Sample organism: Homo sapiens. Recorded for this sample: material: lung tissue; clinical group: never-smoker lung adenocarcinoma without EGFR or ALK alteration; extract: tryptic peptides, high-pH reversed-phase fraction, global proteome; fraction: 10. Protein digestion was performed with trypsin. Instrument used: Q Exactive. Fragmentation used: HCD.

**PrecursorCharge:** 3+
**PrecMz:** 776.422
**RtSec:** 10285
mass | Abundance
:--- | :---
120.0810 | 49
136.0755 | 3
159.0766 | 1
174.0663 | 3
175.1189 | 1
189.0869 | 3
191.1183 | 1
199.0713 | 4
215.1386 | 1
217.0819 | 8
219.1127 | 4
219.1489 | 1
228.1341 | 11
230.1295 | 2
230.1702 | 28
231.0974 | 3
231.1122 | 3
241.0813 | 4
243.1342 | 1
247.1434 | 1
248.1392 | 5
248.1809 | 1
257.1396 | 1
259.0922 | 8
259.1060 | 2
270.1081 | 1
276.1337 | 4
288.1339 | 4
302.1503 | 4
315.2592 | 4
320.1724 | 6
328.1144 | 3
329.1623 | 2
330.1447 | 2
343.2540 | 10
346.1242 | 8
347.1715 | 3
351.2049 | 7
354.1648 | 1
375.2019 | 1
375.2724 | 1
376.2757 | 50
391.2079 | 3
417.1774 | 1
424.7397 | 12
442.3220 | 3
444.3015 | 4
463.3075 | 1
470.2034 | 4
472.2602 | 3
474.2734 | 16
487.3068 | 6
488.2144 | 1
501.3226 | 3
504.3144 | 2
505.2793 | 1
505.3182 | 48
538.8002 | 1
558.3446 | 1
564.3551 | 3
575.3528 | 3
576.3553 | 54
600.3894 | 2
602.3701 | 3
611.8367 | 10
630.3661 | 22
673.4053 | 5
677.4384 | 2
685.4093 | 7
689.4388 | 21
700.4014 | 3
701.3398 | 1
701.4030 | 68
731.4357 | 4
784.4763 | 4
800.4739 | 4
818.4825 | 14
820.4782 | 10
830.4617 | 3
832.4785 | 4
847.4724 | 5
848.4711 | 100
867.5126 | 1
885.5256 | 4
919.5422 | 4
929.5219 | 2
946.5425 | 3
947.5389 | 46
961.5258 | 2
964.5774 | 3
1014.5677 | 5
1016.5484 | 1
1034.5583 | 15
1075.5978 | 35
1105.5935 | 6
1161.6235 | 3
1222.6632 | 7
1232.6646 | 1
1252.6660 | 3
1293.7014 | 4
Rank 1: unassigned